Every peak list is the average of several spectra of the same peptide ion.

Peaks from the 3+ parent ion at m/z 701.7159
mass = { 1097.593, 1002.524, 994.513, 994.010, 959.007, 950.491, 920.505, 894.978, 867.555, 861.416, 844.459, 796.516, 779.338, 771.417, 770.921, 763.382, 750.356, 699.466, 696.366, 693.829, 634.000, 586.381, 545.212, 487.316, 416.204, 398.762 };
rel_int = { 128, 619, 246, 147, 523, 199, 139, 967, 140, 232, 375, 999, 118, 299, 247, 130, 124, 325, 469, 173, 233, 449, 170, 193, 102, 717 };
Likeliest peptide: VSQTFTVDKDDAPLVLNIK 99%
Elemental formula: C94H155N23O31; Calculated monoisotopic mass: 2102.1259 Da; Stretches of unproven order: T6-V7, D8-K9, L16-K19
Marked peaks:
- y7(2+), 398.762
- b4, 416.204
- y4, 487.316
- y5, 586.381
- b13-18(2+), 693.829
- y6, 699.466
- b14-18(2+), 750.356
- b7, 763.382
- y14(2+), 770.921
- y14(2+) isotope, 771.417
- y7, 796.516
- y15(2+), 844.459
- y8, 867.555
- y16(2+), 894.978
- y17-17(2+), 950.491
- y17(2+), 959.007
- y18-17(2+), 994.010
- y18-17(2+) isotope, 994.513
- y18(2+), 1002.524
- y10, 1097.593

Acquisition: The analysed material came from Zea mays. MS2 fragmentation method: CID.